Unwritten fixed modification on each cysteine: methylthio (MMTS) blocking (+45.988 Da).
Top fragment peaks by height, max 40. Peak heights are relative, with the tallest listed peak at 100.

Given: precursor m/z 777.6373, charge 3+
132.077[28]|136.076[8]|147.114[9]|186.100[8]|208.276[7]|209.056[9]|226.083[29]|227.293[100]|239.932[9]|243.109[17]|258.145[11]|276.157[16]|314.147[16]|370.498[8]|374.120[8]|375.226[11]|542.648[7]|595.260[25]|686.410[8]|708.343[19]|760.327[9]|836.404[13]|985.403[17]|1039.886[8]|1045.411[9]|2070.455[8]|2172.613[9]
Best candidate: NQAMEHSMSENSCQLCAVEK (0.90)
Precursor mass error: -1.2 ppm; Explained intensity: 43%; Backbone bonds with an ion: 9 of 19; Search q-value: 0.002; Order taken from the database: N1-Q2, M4-S12, C16-A17
Interpreted peaks: 147.114 = y1, 226.083 = b2-NH3, 243.109 = b2, 258.145 = y2-H2O, 276.157 = y2, 314.147 = b3, 375.226 = y3, 595.260 = y5, 708.343 = y6, 836.404 = y7, 985.403 = y8

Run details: The analysed material came from Arabidopsis thaliana. Experimental condition: strain: Col-0; material: seedlings, 7-day-old; extract: streptavidin pull-down of biotinylated proteins, on-bead trypsin digest. Digest: trypsin. Data were collected with HCD fragmentation on Orbitrap Exploris 480.